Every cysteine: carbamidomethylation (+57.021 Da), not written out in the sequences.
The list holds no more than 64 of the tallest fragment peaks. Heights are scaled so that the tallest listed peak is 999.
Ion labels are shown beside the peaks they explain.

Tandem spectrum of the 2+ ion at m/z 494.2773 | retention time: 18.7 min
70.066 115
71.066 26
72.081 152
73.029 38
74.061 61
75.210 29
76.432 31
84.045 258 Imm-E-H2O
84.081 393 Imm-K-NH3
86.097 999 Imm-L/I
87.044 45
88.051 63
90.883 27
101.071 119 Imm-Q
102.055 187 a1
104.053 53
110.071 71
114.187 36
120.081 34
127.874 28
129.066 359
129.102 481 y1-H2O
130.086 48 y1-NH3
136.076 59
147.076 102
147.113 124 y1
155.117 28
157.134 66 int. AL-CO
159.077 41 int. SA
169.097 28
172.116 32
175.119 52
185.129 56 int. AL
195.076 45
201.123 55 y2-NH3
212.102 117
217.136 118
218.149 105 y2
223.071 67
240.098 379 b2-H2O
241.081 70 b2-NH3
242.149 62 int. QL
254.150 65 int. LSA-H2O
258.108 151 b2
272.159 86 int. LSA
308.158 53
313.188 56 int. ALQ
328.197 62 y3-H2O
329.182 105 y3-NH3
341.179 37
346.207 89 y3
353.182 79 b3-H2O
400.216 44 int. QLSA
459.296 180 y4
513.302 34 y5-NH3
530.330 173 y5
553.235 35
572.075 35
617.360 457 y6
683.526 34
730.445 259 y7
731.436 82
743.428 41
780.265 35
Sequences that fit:
* EQLSALQAK (0.99)
Modifications: none
Elemental formula: C42H74N12O15
Monoisotopic mass: 986.5397 Da
Precursor mass error: +0.4 ppm
Intensity explained: 71%
Backbone bonds with an ion: 7 of 8
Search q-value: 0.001
Source protein: Phosphoenolpyruvate-protein phosphotransferase (ptsP, E6MJ15)
Protein positions: 51-59
Order taken from the database: E1-Q2

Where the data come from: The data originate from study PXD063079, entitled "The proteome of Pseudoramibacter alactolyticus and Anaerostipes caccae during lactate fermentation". Organisms in this study: Anaerostipes caccae and Pseudoramibacter alactolyticus. The sample: material: cells; time: mid-exponential phase. The protease here was trypsin. Mass spectrometer Q Exactive, fragmentation HCD.